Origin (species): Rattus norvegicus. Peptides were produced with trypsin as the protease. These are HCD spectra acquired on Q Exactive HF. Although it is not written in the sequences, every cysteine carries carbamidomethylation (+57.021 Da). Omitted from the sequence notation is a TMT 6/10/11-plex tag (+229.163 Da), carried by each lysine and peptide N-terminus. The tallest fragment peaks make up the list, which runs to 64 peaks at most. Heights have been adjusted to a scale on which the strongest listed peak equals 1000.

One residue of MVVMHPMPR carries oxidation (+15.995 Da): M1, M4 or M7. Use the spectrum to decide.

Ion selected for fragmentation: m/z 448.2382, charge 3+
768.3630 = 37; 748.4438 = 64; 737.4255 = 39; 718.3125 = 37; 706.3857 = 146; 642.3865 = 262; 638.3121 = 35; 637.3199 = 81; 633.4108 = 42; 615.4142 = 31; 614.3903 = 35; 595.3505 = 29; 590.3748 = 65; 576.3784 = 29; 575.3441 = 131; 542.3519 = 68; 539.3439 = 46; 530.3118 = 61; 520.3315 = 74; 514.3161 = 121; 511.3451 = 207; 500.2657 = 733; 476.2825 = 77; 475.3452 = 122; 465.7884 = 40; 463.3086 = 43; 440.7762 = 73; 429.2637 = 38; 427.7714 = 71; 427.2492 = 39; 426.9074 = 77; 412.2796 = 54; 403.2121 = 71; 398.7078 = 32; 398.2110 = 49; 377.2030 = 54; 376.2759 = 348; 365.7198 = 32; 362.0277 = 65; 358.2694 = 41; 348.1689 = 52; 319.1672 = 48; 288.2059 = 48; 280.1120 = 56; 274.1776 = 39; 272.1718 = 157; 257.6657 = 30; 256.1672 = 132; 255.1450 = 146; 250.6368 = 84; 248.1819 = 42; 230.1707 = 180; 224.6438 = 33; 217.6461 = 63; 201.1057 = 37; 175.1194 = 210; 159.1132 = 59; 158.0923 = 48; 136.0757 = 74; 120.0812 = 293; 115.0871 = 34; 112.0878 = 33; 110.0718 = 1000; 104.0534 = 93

Putting the modification on M1 matches b1 at 377.2030, b3 at 575.3441 and y6 at 768.3630; putting it on M4 does not. It is M1, and not M7, that fits y4 at 500.2657, b3 at 575.3441 and b4 at 706.3857. The modification is located at M1, i.e. M[+15.9949]VVMHPMPR.

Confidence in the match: high, 99%
Marked peaks: imm(M) at 104.0534; imm(H) at 110.0718; imm(R-NH3) at 112.0878; y1-NH3 at 158.0923; y1 at 175.1194; tag ion at 230.1707; y4++ at 250.6368; y2-NH3 at 255.1450; y2 at 272.1718; y5++ at 319.1672; b1 at 377.2030; y3 at 403.2121; b2-CH4SO at 412.2796; parent-CH4SO+++ at 426.9074; y4 at 500.2657; b3-CH4SO at 511.3451; b3 at 575.3441; y5 at 637.3199; b4-CH4SO at 642.3865; b4 at 706.3857; y6 at 768.3630